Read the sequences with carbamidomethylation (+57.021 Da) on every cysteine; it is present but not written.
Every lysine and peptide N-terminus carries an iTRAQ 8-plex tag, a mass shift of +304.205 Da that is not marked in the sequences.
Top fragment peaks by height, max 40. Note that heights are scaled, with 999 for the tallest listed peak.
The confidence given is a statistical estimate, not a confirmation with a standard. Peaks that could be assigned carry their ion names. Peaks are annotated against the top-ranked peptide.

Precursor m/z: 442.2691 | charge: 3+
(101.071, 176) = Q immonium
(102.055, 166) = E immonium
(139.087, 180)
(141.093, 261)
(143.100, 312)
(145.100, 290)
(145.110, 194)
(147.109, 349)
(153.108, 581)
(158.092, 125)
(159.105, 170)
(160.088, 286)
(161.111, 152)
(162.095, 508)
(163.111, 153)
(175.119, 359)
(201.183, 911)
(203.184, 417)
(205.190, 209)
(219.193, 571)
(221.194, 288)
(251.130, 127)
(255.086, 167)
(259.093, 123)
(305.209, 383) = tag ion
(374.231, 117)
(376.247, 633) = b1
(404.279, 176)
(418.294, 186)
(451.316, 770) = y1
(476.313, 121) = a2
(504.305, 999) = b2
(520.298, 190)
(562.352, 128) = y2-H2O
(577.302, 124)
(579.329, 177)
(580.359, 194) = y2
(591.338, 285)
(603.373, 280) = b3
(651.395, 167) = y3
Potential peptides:
#1 AQVAAEK (99%)
Mass error: -8.8 ppm
Explained intensity: 33%
Protein: Laminin subunit beta-1 (LAMB1, P07942)
Position in protein: 1605-1611
Species: Homo sapiens
Order not fixed by the main ion series: none

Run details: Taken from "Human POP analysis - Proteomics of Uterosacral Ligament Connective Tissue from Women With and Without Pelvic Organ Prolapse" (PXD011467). Biological source: Homo sapiens. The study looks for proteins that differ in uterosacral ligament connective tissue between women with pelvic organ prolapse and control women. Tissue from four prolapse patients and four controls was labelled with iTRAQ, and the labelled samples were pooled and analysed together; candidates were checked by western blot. Conditions of this sample: material: uterosacral ligament connective tissue. The sample was digested using trypsin. Run on Q Exactive.